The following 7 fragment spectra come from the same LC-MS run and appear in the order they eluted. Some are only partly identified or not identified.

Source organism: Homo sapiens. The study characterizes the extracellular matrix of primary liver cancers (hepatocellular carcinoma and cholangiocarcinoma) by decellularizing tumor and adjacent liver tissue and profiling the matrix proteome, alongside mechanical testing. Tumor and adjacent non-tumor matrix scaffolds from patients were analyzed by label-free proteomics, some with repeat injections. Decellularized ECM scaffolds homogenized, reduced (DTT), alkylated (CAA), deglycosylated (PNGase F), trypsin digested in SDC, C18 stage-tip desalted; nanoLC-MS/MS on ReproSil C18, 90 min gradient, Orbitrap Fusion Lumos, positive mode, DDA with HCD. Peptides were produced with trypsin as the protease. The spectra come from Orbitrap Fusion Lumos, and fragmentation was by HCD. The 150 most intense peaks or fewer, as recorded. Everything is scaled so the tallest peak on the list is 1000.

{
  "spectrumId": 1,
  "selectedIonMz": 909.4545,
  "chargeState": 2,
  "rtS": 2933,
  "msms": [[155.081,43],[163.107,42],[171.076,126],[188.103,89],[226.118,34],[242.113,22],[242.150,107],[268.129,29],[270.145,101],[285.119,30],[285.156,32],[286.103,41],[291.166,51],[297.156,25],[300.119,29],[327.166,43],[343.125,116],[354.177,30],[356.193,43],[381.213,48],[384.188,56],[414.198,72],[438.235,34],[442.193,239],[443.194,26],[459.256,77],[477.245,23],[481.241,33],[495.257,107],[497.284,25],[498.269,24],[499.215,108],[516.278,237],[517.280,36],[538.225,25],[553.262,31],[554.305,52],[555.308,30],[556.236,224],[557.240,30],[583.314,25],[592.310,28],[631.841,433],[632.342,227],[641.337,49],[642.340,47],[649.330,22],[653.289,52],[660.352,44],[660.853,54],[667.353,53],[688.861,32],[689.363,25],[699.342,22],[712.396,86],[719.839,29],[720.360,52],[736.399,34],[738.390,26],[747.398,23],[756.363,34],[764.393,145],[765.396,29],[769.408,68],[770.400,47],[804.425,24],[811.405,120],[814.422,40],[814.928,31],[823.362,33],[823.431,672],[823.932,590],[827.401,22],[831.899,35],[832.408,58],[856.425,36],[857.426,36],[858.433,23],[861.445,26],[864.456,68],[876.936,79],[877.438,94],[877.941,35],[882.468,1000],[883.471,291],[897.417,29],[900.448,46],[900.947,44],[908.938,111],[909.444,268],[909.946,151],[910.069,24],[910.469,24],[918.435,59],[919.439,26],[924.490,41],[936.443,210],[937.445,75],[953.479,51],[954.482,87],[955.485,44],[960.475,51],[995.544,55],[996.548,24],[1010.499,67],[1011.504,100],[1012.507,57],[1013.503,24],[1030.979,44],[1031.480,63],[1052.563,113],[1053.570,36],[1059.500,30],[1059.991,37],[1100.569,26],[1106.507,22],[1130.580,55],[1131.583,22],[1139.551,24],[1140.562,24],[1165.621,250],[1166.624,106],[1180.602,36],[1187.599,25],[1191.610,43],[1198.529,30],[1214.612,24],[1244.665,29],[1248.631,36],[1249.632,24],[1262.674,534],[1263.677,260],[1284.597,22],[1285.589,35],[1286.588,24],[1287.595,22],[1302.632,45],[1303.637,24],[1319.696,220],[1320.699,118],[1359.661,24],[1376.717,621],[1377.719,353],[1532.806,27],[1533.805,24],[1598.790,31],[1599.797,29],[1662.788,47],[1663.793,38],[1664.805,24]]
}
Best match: not identified
Observed mass: 1816.894 Da

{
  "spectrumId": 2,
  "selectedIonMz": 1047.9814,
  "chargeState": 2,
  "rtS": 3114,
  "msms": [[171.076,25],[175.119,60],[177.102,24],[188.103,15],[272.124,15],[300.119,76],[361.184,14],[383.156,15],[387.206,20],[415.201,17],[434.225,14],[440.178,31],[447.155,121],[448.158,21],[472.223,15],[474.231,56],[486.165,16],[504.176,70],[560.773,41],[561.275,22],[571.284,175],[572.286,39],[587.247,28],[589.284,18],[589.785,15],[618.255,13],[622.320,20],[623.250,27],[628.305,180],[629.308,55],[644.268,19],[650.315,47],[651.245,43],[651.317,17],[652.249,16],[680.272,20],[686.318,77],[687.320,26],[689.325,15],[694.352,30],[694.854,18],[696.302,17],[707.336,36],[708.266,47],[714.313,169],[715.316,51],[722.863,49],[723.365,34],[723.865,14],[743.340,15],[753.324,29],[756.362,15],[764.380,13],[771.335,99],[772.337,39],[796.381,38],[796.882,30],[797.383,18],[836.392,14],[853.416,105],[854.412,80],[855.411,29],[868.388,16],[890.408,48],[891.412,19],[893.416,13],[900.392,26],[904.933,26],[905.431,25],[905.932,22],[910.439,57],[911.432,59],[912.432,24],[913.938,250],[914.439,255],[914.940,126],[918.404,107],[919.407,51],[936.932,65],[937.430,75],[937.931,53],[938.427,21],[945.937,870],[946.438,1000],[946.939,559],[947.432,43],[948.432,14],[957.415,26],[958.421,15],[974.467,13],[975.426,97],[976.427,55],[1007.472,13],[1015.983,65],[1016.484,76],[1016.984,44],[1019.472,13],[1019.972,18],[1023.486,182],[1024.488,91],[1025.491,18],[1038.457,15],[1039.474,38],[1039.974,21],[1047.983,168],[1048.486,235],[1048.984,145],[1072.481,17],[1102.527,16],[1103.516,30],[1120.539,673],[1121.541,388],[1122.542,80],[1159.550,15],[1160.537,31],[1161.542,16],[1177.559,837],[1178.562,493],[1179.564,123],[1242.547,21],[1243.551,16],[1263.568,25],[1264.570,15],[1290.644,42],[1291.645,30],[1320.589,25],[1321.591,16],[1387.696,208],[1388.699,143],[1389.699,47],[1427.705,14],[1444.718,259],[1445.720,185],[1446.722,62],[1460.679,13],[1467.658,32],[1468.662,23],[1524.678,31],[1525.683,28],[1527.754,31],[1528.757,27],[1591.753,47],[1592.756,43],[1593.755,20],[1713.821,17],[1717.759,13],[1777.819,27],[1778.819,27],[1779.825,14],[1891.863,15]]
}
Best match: GFP(+15.99)GEM(+15.99)GPIGPP(+15.99)GPQGPP(+15.99)GER
ID confidence: 0.90
Molecular formula: C90H135N25O31S; Theoretical neutral mass: 2093.9477 Da; Precursor error: +0.3 ppm; Intensity explained: 91%; Bond coverage: 18 of 20; Protein match: Collagen alpha-1(X) chain (COL10A1, Q03692); Organism: Homo sapiens; Observed mass: 2093.948 Da
Fragment matches: P(+15.99)G internal at 171.076; y1 at 175.119; a2 at 177.102; P(+15.99)GE internal at 300.119; y3 at 361.184; M(+15.99)GPI internal at 415.201; P(+15.99)GEM(+15.99) internal at 447.155; P(+15.99)GEM(+15.99) internal 13C at 448.158; y4 at 474.231; P(+15.99)GEM(+15.99)G internal at 504.176; y11^2 at 560.773; y11^2 13C at 561.275; y5 at 571.284; y5 13C at 572.286; b6-64 at 587.247; y12^2 at 589.284; y12^2 13C at 589.785; a6 at 623.250; y6 at 628.305; y6 13C at 629.308; b7-64 at 644.268; b6 at 651.245; b6 13C at 652.249; a7 at 680.272; y14^2 at 694.352; y14^2 13C at 694.854; b7 at 708.266; y15^2 at 722.863; y15^2 13C at 723.365; y15^2 13C2 at 723.865; y7 at 756.362; y16-64^2 at 764.380; y16^2 at 796.381; y16^2 13C at 796.882; y16^2 13C2 at 797.383; y8-17 at 836.392; y8 at 853.416; y8 13C at 854.412; y8 13C2 at 855.411; a9 at 890.408; a9 13C at 891.412; y9-17 at 893.416; b9-18 at 900.392; y9 at 910.439; b10-64 at 911.432; b10-64 13C at 912.432; y19-64^2 at 913.938; y19-64^2 13C at 914.439; y19-64^2 13C2 at 914.940; b9 at 918.404; b9 13C at 919.407; y19-18^2 at 936.932; y19-18^2 13C at 937.430; y19-18^2 13C2 at 937.931; y19-18^2 13C3 at 938.427; y19^2 at 945.937; y19^2 13C at 946.438; y19^2 13C2 at 946.939; a10 at 947.432; a10 13C at 948.432; b10-18 at 957.415; b10-18 13C at 958.421; b10 at 975.426; b10 13C at 976.427; precursor-64^2 at 1015.983; precursor-64^2 13C at 1016.484; precursor-64^2 13C2 at 1016.984; y20^2 at 1019.472; y20^2 13C at 1019.972; y10 at 1023.486; y10 13C at 1024.488; y10 13C2 at 1025.491; precursor-17^2 at 1039.474; precursor-17^2 13C at 1039.974; precursor^2 at 1047.983; precursor^2 13C at 1048.486; precursor^2 13C2 at 1048.984; b11 at 1072.481; y11-18 at 1102.527; y11-17 at 1103.516; y11 at 1120.539; y11 13C at 1121.541; y11 13C2 at 1122.542; y12-18 at 1159.550; y12-17 at 1160.537; y12-17 13C at 1161.542; y12 at 1177.559; y12 13C at 1178.562; y12 13C2 at 1179.564; b13 at 1242.547; b13 13C at 1243.551; y13 at 1290.644; y13 13C at 1291.645; y14 at 1387.696; y14 13C at 1388.699; y14 13C2 at 1389.699; y15 at 1444.718; y15 13C at 1445.720; y15 13C2 at 1446.722; b16-64 at 1460.679; b15 at 1467.658; b15 13C at 1468.662; b16 at 1524.678; b16 13C at 1525.683; y16-64 at 1527.754; y16-64 13C at 1528.757; y16 at 1591.753; y16 13C at 1592.756; y16 13C2 at 1593.755; y18-64 at 1713.821; y18 at 1777.819; y18 13C at 1778.819; y18 13C2 at 1779.825

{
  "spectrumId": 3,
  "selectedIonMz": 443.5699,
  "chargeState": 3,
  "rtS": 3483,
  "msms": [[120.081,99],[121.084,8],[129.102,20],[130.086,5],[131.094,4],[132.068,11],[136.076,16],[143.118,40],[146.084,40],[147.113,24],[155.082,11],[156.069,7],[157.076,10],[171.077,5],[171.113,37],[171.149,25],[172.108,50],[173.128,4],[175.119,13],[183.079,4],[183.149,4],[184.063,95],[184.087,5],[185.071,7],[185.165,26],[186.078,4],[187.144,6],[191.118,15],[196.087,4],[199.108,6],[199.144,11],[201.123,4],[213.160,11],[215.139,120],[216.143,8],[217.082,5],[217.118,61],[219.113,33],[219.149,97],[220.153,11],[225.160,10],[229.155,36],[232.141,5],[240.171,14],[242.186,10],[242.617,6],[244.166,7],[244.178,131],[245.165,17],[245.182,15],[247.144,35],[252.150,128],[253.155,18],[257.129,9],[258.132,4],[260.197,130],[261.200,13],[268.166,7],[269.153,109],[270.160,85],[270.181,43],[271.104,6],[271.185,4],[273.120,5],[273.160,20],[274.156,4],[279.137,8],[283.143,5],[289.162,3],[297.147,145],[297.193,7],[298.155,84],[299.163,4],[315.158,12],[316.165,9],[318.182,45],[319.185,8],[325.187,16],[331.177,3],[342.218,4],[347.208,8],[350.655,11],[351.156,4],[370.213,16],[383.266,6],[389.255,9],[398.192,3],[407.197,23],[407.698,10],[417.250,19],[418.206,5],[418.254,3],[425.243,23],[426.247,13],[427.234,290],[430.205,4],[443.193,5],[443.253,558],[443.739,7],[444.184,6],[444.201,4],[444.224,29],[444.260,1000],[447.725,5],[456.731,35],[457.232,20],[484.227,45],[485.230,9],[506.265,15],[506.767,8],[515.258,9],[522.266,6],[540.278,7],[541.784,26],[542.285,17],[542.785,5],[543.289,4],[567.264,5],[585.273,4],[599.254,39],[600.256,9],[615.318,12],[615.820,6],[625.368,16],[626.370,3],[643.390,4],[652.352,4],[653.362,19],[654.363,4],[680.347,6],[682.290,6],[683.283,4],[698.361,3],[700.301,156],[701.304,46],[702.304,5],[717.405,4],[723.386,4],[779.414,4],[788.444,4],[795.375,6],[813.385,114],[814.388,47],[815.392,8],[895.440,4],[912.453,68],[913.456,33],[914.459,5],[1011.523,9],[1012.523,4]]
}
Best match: VFAVVITDGRHD
ID confidence: 0.99
Molecular formula: C59H93N17O18; Theoretical neutral mass: 1327.6884 Da; Precursor error: -0.4 ppm; Intensity explained: 24%; Bond coverage: 9 of 11; Protein match: Collagen alpha-2(VI) chain (COL6A2, P12110); Organism: Homo sapiens; Observed mass: 1327.688 Da
Fragment matches: F immonium at 120.081; F immonium 13C at 121.084; a2 at 219.149; a2 13C at 220.153; y4^2 at 242.617; b2 at 247.144; AVV internal at 270.181; y2 at 271.104; AVV internal 13C at 271.185; b3 at 318.182; b3 13C at 319.185; y6^2 at 350.655; y6^2 13C at 351.156; AVVI internal at 383.266; a4 at 389.255; y7-18^2 at 398.192; y7^2 at 407.197; y7^2 13C at 407.698; b4 at 417.250; b4 13C at 418.254; TDGR internal at 430.205; y8-18^2 at 447.725; y8^2 at 456.731; y8^2 13C at 457.232; y4 at 484.227; y4 13C at 485.230; y9^2 at 506.265; y9^2 13C at 506.767; y10^2 at 541.784; y10^2 13C at 542.285; y10^2 13C2 at 542.785; y10^2 13C3 at 543.289; y5 at 599.254; y5 13C at 600.256; y11^2 at 615.318; y11^2 13C at 615.820; y6-18 at 682.290; y6 at 700.301; y6 13C at 701.304; y6 13C2 at 702.304; y7-18 at 795.375; y7 at 813.385; y7 13C at 814.388; y7 13C2 at 815.392; y8 at 912.453; y8 13C at 913.456; y8 13C2 at 914.459; y9 at 1011.523; y9 13C at 1012.523

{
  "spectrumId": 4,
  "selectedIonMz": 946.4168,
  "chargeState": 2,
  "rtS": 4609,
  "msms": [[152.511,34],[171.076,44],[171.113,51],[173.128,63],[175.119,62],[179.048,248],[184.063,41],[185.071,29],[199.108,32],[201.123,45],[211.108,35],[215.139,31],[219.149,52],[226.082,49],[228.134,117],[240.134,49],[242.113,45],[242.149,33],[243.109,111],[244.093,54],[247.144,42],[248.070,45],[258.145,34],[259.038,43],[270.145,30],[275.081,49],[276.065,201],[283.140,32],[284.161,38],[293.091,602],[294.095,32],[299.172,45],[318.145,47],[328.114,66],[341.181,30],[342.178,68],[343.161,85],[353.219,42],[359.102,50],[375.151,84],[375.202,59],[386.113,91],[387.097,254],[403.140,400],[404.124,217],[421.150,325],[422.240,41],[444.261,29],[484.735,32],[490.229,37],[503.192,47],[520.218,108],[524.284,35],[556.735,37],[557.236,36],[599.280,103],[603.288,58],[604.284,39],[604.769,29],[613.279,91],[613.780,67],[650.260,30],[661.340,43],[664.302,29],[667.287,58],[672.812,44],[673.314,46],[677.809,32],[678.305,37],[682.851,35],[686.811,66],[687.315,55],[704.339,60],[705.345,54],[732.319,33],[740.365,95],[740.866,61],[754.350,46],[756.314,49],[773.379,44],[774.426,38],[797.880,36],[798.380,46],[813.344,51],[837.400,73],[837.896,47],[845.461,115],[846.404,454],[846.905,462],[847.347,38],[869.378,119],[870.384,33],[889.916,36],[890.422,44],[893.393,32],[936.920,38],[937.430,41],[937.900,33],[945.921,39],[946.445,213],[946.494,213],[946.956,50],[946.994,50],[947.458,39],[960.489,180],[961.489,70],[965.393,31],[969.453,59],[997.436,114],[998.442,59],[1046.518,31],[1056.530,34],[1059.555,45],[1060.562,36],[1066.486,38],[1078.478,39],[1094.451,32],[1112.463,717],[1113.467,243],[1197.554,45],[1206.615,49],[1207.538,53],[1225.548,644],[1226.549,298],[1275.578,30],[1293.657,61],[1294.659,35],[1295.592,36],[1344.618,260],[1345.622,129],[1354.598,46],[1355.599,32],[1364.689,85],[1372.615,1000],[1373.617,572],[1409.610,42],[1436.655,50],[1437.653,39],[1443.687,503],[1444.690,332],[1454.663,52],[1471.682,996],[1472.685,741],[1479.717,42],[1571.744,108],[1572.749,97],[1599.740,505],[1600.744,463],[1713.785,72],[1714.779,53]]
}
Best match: FSTFDRDQDLFVQNC(+57.02)
ID confidence: 0.99
Molecular formula: C82H118N22O28S; Theoretical neutral mass: 1890.8207 Da; Precursor error: -0.9 ppm; Intensity explained: 67%; Bond coverage: 10 of 14; Protein match: Microfibril-associated glycoprotein 4 (MFAP4, P55083); Organism: Homo sapiens; Observed mass: 1890.819 Da
Fragment matches: y1 at 179.048; FV-28 internal at 219.149; VQ internal at 228.134; QN internal at 243.109; DQ internal at 244.093; FV internal at 247.144; y2-18 at 275.081; y2-17 at 276.065; y2 at 293.091; y2 13C at 294.095; b3-18 at 318.145; VQN internal at 342.178; FVQ internal at 375.202; y3-18 at 403.140; y3-17 at 404.124; y3 at 421.150; y4-17 at 503.192; y4 at 520.218; b9^2 at 556.735; b9^2 13C at 557.236; b10-17^2 at 604.769; b10^2 at 613.279; b10^2 13C at 613.780; y5-17 at 650.260; y5 at 667.287; b11-18^2 at 677.809; b11-17^2 at 678.305; b11^2 at 686.811; b11^2 13C at 687.315; b6 at 754.350; b7 at 869.378; b7 13C at 870.384; precursor-17^2 at 937.900; b8 at 997.436; b8 13C at 998.442; b9-18 at 1094.451; b9 at 1112.463; b9 13C at 1113.467; a10 at 1197.554; b10-18 at 1207.538; b10 at 1225.548; b10 13C at 1226.549; a11 at 1344.618; a11 13C at 1345.622; b11-18 at 1354.598; b11-18 13C at 1355.599; b11 at 1372.615; b11 13C at 1373.617; y11 at 1409.610; a12 at 1443.687; a12 13C at 1444.690; b12-17 at 1454.663; b12 at 1471.682; b12 13C at 1472.685; a13 at 1571.744; a13 13C at 1572.749; b13 at 1599.740; b13 13C at 1600.744; b14 at 1713.785; b14 13C at 1714.779

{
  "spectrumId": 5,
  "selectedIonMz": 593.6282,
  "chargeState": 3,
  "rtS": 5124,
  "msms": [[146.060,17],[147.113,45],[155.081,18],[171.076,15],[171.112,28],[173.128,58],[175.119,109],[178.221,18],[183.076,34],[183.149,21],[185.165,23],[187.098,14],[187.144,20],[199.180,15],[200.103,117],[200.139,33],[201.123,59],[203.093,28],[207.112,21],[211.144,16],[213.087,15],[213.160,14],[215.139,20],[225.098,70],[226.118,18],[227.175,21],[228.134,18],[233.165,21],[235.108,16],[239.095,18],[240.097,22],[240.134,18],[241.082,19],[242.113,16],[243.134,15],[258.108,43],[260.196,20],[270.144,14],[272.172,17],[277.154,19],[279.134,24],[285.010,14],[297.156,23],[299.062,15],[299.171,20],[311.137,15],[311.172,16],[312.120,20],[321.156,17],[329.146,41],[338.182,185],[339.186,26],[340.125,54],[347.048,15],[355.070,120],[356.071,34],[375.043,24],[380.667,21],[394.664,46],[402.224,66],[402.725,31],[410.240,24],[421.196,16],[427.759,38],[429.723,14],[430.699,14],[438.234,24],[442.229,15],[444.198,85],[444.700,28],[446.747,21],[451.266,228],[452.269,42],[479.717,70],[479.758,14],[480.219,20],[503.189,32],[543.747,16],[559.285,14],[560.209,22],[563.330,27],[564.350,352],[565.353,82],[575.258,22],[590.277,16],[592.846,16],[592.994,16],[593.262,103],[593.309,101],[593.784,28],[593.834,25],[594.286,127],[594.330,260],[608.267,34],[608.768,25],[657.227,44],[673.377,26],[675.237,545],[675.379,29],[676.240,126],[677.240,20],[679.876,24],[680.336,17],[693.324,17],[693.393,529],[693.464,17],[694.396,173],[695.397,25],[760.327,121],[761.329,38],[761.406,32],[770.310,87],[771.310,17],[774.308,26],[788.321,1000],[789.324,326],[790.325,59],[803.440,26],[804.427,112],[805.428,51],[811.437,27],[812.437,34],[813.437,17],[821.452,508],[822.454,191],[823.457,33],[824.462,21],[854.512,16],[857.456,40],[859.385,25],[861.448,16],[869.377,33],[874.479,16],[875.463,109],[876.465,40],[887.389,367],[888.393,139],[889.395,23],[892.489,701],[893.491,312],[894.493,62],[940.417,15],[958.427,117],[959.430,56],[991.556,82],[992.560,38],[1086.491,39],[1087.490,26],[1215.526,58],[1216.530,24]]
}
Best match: SHDYGDIVAQELLYR
ID confidence: 0.99
Molecular formula: C79H119N21O26; Theoretical neutral mass: 1777.8635 Da; Precursor error: -0.4 ppm; Intensity explained: 80%; Bond coverage: 13 of 14; Protein match: Mesoderm-specific transcript homolog protein (MEST, Q5EB52); Organism: Homo sapiens; Observed mass: 1777.863 Da
Fragment matches: VA internal at 171.112; y1 at 175.119; IV-28 internal at 185.165; LL-28 internal at 199.180; AQ internal at 200.103; IV internal at 213.160; EL-28 internal at 215.139; b2 at 225.098; LL internal at 227.175; QE-18 internal at 240.097; EL internal at 243.134; QE internal at 258.108; LY internal at 277.154; VAQ internal at 299.171; AQE-18 internal at 311.137; y2-17 at 321.156; AQE internal at 329.146; y2 at 338.182; y2 13C at 339.186; b3 at 340.125; b7^2 at 394.664; y6-18^2 at 402.224; y6-18^2 13C at 402.725; y7-17^2 at 438.234; AQEL internal at 442.229; b8^2 at 444.198; b8^2 13C at 444.700; y7^2 at 446.747; y3 at 451.266; y3 13C at 452.269; b9^2 at 479.717; b9^2 13C at 480.219; b4 at 503.189; b10^2 at 543.747; b5 at 560.209; y4 at 564.350; y4 13C at 565.353; b11^2 at 608.267; b11^2 13C at 608.768; b6-18 at 657.227; b6 at 675.237; y5-18 at 675.379; b6 13C at 676.240; b6 13C2 at 677.240; y5 at 693.393; y5 13C at 694.396; y5 13C2 at 695.397; a7 at 760.327; a7 13C at 761.329; b7-18 at 770.310; b7-18 13C at 771.310; b7 at 788.321; b7 13C at 789.324; b7 13C2 at 790.325; y6-18 at 803.440; y6-17 at 804.427; y6-17 13C at 805.428; y6 at 821.452; y6 13C at 822.454; y6 13C2 at 823.457; y6 13C3 at 824.462; b8-18 at 869.377; y7-18 at 874.479; y7-17 at 875.463; y7-17 13C at 876.465; b8 at 887.389; b8 13C at 888.393; b8 13C2 at 889.395; y7 at 892.489; y7 13C at 893.491; y7 13C2 at 894.493; b9-18 at 940.417; b9 at 958.427; b9 13C at 959.430; y8 at 991.556; y8 13C at 992.560; b10 at 1086.491; b10 13C at 1087.490; b11 at 1215.526; b11 13C at 1216.530

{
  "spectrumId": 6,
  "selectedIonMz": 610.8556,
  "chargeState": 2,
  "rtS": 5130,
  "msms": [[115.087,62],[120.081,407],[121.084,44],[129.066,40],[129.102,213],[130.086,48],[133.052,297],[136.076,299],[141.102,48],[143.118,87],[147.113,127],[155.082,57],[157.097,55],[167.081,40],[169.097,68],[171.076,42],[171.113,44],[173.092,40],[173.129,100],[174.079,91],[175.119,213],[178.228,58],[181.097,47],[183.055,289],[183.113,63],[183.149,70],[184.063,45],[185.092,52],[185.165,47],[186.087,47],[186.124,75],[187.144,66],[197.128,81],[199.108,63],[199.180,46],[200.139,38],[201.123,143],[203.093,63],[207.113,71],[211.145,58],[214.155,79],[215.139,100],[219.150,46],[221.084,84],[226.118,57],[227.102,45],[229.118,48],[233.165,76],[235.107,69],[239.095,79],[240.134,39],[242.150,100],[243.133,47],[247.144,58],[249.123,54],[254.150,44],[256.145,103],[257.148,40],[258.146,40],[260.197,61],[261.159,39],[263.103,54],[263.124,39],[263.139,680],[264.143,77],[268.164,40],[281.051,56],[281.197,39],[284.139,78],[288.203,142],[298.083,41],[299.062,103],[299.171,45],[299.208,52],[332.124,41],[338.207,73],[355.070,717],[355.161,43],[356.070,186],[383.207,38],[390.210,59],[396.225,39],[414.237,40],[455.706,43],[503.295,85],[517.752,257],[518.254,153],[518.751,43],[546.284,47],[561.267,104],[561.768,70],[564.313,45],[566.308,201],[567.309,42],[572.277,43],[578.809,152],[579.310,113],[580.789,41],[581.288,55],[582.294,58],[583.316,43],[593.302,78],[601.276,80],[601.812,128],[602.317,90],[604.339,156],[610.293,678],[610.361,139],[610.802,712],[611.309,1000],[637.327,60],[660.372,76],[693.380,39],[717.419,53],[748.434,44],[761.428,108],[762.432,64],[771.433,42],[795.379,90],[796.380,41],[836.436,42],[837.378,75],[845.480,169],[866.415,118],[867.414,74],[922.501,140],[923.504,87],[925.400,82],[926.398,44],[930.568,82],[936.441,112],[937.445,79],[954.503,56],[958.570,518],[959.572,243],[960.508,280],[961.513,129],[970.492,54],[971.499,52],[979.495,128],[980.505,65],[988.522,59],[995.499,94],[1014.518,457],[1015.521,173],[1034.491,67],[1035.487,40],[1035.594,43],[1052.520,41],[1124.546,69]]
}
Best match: GKLPPGPTPLPF
ID confidence: 0.50
Observed mass: 1219.697 Da
Fragment matches: F immonium at 120.081; F immonium 13C at 121.084; b2-17 at 169.097; b2 at 186.124; y2 at 263.139; y2 13C at 264.143; b3-18 at 281.197; b3 at 299.208; b8 at 748.434; b9 at 845.480; y9 at 922.501; y9 13C at 923.504; b10 at 958.570; b10 13C at 959.572; y10 at 1035.594

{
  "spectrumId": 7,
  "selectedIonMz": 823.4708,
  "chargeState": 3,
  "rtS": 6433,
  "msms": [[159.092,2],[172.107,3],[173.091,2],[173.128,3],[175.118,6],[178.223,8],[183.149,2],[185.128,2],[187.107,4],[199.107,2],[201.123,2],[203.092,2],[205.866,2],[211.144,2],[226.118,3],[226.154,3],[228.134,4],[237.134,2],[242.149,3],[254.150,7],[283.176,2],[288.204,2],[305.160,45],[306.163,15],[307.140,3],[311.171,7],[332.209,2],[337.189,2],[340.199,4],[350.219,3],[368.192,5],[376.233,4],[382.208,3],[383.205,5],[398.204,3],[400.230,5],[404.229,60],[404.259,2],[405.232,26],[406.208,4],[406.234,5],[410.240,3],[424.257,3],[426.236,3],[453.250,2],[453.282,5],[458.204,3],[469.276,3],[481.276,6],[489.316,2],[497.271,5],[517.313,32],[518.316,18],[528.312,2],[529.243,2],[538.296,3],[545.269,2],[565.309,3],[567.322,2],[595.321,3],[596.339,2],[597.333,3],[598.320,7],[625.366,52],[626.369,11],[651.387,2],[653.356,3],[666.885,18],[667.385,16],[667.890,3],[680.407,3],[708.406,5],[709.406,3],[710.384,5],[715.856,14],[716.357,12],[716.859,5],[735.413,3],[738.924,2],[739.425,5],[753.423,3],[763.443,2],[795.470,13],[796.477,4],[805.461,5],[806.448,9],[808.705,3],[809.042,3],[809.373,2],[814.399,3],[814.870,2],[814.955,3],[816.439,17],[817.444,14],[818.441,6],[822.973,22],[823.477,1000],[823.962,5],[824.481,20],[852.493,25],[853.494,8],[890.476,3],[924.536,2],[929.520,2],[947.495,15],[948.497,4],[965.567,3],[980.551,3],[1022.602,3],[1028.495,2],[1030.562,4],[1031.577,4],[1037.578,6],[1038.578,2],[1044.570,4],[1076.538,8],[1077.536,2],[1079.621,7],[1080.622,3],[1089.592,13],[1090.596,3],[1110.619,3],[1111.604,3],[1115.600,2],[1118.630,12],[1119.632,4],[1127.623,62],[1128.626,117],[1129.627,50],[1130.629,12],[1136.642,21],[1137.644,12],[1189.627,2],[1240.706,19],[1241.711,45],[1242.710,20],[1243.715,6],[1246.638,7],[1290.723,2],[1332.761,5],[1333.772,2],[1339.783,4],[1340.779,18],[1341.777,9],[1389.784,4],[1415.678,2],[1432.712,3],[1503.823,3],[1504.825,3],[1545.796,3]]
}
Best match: GAAGLGGLGVGGLGVPGVGGLGGIPPAAAAK
ID confidence: 0.90
Molecular formula: C110H186N32O32; Theoretical neutral mass: 2467.3911 Da; Precursor error: -0.2 ppm; Intensity explained: 13%; Bond coverage: 13 of 30; Protein match: Elastin (ELN, P15502); Organism: Homo sapiens; Observed mass: 2467.391 Da
Fragment matches: a3 at 172.107; y2-17 at 201.123; GLG internal at 228.134; AGL internal at 242.149; GVP internal at 254.150; GVPG internal at 311.171; PPAA internal at 337.189; PGVGG internal at 368.192; PAAAA internal at 382.208; PGVGGL internal at 481.276; y6 at 528.312; b8 at 597.333; y7 at 625.366; y7 13C at 626.369; y16^2 at 666.885; y16^2 13C at 667.385; y16^2 13C2 at 667.890; b10-18 at 735.413; b10 at 753.423; y9 at 795.470; y9 13C at 796.477; y10 at 852.493; y10 13C at 853.494; y11 at 965.567; b13 at 980.551; y12 at 1022.602; b14 at 1037.578; b14 13C at 1038.578; y13 at 1079.621; y13 13C at 1080.622; b15-18 at 1118.630; b15-18 13C at 1119.632; b15 at 1136.642; b15 13C at 1137.644; b17 at 1290.723; y16 at 1332.761; y16 13C at 1333.772; b18 at 1389.784; b20 at 1503.823; b20 13C at 1504.825